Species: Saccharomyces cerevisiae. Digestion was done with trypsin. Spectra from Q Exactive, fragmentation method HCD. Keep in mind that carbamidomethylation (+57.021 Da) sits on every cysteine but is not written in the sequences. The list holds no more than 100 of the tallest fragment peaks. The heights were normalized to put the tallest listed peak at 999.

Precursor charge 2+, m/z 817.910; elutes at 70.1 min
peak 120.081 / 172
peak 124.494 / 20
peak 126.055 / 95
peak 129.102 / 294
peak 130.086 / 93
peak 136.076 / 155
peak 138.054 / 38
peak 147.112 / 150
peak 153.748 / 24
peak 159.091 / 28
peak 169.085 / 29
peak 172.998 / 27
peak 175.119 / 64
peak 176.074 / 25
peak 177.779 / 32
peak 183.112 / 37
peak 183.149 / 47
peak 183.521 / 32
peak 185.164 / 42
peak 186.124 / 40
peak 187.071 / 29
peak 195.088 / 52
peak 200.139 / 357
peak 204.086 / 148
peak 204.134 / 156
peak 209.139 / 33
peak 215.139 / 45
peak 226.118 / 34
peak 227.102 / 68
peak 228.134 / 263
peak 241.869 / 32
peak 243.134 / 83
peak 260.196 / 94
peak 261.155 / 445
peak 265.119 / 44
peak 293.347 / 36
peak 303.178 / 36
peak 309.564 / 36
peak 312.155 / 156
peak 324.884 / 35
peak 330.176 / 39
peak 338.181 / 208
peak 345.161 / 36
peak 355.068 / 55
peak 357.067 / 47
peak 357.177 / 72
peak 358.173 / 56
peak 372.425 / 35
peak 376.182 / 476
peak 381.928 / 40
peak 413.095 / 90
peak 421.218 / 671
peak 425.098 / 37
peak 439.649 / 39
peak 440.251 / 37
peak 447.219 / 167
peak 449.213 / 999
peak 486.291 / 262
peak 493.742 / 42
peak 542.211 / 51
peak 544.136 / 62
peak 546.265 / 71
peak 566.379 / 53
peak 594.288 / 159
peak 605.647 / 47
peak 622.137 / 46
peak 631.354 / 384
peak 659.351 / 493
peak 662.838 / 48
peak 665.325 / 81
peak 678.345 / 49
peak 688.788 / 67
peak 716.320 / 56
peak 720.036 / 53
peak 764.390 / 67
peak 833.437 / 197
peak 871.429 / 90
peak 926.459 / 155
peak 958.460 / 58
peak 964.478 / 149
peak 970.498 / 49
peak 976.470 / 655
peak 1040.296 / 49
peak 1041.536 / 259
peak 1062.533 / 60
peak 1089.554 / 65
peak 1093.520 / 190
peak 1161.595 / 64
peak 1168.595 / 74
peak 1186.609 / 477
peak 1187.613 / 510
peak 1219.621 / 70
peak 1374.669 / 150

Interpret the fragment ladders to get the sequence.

The precursor is at m/z 817.910, its charge is 2+, and its neutral mass is 1633.805 Da.

The y-ion series, read from the C-terminus, with a start of 19.018 (water plus a proton):
y1 147.112: +128.094 = K
y2 204.134: +57.022 = G
y3 261.155: +57.021 = G
y4 376.182: +115.027 = D
y5 447.219: +71.037 = A
y6 594.288: +147.069 = F
y7 665.325: +71.037 = A
y8 764.390: +99.065 = V
y10 976.470: +212.080 = perhaps D + P (order unknown)
y11 1089.554: +113.084 = L/I
y12 1186.609: +97.055 = P
From the last y ion to the whole peptide (MH+): 448.20 = a stretch of undetermined residues

b-ion ladder, read starting at the N-terminus, from a single proton (1.007):
b(n) 312.155: +311.148 = a stretch of undetermined residues
b(n) 449.213: +137.058 = H
b(n) 546.265: +97.052 = P
b(n) 659.351: +113.086 = L/I
b(n) 871.429: +212.078 = perhaps D + P (order unknown)
b(n) 970.498: +99.069 = V
b(n) 1041.536: +71.038 = A
b(n) 1374.669: +333.133 = perhaps F + W, or M(+15.99) + W (order unknown)
Step from the final b ion to the whole peptide (MH+ - H2O): 242.13 = perhaps E + L/I, or K + N (order unknown)

What the steps support is (311.148 Da)HPL(212.078 Da)VAFADGGK; they leave the rest open. L = Leu or Ile.

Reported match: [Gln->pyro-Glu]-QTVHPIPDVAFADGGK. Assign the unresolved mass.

Gap 311.148 -> [Gln->pyro-Glu]-QTV (311.148)
Gap 212.078 -> PD (212.080)
The whole peptide comes to 1633.810 Da, against 1633.805 measured.

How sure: 0.99
Matched peaks: 147.112 (y1); 204.134 (y2); 261.155 (y3); 376.182 (y4); 447.219 (y5); 594.288 (y6); 665.325 (y7); 764.390 (y8); 976.470 (y10); 1089.554 (y11); 1186.609 (y12); 312.155 (b3); 449.213 (b4); 546.265 (b5); 659.351 (b6); 871.429 (b8); 970.498 (b9); 1041.536 (b10); 1374.669 (b13); 129.102 (y1-H2O); 130.086 (y1-NH3); 186.124 (y2-H2O); 358.173 (y4-H2O); 958.460 (y10-H2O); 1168.595 (y12-H2O); 421.218 (a4); 631.354 (a6); 187.071 (internal AD); 338.181 (internal TVH); 120.081 (immonium F); 1187.613 (y12 isotope)